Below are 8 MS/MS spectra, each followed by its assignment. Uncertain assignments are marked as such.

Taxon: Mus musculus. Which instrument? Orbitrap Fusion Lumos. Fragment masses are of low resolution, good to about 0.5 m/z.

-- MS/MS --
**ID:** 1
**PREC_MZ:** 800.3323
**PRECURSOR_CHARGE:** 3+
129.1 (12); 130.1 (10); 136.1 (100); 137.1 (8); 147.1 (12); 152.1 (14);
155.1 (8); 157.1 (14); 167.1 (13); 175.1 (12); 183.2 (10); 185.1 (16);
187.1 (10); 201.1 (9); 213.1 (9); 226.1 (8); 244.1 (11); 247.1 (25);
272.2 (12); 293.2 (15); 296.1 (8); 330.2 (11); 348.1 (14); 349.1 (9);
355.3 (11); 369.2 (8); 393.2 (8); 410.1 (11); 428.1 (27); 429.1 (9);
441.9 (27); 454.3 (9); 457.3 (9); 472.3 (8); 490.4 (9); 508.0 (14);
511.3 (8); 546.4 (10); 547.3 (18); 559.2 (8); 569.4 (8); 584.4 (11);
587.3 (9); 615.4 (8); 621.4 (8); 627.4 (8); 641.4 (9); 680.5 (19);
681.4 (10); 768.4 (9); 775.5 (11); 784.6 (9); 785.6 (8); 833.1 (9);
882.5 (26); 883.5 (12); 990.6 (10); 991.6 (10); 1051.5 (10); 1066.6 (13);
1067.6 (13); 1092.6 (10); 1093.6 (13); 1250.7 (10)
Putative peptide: SRS[+79.9663]PS[+79.9663]PS[+79.9663]PLPSPSPGSGPSAGPR [about even] / SRS[+79.9663]PSPS[+79.9663]PLPS[+79.9663]PSPGSGPSAGPR [less likely] / SRS[+79.9663]PS[+79.9663]PSPLPS[+79.9663]PSPGSGPSAGPR [less likely] / SRS[+79.9663]PSPSPLPS[+79.9663]PS[+79.9663]PGSGPSAGPR [less likely]
Too few site-determining ions to place the modification firmly.
Observed mass: 2397.975 Da
Peak identities, assuming the first:
175.1	y(1) +R
272.2	y(2) +P
136.1	y(2)^2
584.4	y(6)
641.4	y(7) +G
882.5	y(10) +PGS
441.9	y(10)^2
1066.6	y(12) +PS
1250.7	y(14) +PS
244.1	b(2) +SR
508.0	b(4) +S[+79.9663]P
226.1	b(2)-H2O
410.1	b(4)-H3PO4
1051.5	b(9)-H3PO4
991.6	b(19)-H2O^2
157.1	b(3)-H3PO4^2 or y(1)-H2O
883.5	y(10) 13C

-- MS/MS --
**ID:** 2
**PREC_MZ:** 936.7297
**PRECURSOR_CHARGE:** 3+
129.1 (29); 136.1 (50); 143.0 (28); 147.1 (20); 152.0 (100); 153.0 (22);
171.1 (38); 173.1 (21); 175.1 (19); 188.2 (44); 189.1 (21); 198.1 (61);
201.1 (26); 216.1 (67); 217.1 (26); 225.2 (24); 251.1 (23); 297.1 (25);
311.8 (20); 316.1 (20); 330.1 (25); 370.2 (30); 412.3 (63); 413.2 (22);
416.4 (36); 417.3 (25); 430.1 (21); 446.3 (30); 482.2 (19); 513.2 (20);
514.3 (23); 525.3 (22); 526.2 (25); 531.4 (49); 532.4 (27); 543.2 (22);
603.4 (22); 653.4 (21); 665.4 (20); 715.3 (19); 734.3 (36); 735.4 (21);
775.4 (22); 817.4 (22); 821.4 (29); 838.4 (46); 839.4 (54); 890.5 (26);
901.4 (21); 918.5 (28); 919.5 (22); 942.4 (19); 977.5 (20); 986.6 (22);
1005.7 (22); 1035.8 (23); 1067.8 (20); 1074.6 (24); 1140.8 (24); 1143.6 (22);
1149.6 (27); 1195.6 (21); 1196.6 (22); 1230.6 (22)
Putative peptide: not identified
Observed mass: 2807.167 Da

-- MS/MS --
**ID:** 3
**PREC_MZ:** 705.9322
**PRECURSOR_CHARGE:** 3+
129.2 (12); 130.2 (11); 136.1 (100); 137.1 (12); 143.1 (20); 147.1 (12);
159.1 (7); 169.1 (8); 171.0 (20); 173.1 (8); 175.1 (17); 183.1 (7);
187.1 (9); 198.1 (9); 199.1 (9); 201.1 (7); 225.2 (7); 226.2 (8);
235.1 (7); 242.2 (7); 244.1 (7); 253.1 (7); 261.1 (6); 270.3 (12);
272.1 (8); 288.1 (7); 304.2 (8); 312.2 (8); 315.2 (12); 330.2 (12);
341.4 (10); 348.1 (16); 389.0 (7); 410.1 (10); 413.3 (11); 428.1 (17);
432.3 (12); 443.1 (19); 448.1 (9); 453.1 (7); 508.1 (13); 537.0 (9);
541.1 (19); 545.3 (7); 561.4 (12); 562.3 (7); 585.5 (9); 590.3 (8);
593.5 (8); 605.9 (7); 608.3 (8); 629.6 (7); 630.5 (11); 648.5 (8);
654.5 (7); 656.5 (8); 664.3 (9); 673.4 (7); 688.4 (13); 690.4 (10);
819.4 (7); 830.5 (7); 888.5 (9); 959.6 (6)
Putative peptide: GLVAAYS[+79.9663]GES[+79.9663]DSEEEQER [less likely] / GLVAAYSGES[+79.9663]DS[+79.9663]EEEQER [less likely] / GLVAAYS[+79.9663]GESDS[+79.9663]EEEQER [less likely]
Too few site-determining ions to place the modification firmly.
Organism: Mus musculus | Observed mass: 2114.775 Da
Peak identities, assuming the first:
175.1	y(1) +R
304.2	y(2) +E
432.3	y(3) +Q
561.4	y(4) +E
690.4	y(5) +E
819.4	y(6) +E
270.3	b(3) +GLV
341.4	b(4) +A
605.9	b(11)^2
830.5	b(9)-H3PO4
143.1	a(2)
242.2	a(3)
888.5	y(14)^2 or y(7)-H2O
136.1	Y immonium

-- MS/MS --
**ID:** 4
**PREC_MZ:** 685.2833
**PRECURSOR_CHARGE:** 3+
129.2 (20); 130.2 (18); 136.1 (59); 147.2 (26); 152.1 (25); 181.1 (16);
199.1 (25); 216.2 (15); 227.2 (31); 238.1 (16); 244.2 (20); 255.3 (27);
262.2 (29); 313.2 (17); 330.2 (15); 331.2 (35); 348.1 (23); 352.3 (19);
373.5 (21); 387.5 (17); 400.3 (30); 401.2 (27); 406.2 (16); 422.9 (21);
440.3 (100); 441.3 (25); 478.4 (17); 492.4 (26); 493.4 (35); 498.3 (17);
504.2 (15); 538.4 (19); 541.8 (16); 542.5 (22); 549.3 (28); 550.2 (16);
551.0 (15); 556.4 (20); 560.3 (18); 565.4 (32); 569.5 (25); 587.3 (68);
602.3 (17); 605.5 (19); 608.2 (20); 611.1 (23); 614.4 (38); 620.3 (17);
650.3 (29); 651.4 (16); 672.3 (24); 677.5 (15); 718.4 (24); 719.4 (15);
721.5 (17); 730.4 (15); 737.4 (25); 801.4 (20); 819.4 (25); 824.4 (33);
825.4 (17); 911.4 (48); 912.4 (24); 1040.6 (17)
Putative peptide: unassigned
Observed mass: 2052.828 Da

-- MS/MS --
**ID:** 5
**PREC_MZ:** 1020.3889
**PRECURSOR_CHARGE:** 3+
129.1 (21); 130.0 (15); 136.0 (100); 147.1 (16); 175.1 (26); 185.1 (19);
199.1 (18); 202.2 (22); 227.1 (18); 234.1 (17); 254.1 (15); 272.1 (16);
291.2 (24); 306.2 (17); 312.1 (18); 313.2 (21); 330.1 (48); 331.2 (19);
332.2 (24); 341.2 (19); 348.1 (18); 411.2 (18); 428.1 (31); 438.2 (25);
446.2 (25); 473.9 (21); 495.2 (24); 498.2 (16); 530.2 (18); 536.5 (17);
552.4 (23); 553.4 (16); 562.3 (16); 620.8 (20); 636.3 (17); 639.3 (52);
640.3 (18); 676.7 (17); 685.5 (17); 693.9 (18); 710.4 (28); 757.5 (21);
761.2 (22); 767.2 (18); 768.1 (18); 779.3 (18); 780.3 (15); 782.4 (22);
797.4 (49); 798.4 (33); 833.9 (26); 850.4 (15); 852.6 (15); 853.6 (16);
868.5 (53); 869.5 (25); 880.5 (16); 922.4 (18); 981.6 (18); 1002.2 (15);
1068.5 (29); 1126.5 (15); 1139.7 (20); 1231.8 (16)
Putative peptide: not identified
Observed mass: 3058.145 Da

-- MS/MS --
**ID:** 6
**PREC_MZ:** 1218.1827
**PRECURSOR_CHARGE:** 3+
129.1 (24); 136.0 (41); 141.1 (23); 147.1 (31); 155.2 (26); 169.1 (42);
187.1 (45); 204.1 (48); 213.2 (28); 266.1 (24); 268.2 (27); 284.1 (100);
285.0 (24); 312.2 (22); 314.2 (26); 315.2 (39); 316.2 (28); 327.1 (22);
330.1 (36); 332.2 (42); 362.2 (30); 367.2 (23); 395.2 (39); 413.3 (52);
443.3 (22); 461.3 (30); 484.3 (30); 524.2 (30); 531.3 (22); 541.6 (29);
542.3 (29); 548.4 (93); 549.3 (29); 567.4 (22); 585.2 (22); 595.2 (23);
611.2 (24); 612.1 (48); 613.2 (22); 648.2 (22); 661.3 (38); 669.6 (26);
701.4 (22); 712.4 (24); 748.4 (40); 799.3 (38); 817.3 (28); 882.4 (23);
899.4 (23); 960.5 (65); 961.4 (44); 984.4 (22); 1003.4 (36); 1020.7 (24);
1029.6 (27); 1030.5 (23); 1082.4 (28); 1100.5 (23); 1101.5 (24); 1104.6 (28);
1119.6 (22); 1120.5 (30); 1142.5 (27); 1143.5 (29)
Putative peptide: no confident match
Observed mass: 3651.526 Da

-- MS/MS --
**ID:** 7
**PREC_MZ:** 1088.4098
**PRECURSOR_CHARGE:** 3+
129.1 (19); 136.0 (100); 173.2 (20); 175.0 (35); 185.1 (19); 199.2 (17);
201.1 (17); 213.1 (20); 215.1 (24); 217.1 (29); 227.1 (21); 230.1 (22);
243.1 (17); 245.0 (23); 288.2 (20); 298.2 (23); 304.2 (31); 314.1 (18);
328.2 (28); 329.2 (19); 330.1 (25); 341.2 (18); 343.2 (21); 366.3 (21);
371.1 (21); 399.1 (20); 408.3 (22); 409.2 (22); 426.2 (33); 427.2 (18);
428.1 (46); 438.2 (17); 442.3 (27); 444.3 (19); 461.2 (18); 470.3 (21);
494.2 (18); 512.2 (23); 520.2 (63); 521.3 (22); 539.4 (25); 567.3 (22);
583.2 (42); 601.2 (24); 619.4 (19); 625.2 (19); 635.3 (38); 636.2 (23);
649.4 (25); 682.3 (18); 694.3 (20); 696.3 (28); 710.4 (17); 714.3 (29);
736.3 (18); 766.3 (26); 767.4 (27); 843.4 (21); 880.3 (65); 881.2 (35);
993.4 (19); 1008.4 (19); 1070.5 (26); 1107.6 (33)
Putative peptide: no peptide assigned
Observed mass: 3262.208 Da

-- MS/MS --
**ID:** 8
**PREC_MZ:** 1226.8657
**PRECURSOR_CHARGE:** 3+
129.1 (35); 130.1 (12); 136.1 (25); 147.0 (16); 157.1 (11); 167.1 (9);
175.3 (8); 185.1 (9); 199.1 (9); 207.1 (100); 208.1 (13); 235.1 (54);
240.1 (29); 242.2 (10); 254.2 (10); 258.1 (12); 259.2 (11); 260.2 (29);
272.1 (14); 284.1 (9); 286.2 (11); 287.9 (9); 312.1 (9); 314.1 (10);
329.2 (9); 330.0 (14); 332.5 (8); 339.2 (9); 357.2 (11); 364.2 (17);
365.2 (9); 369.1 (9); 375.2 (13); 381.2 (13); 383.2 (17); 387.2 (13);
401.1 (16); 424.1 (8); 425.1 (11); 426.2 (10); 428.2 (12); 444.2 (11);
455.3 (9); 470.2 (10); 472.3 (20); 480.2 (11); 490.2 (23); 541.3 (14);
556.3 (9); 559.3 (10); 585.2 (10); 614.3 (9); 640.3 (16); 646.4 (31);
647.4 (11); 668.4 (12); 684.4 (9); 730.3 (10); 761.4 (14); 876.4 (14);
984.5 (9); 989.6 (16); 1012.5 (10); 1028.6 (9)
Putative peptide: none found
Observed mass: 3677.575 Da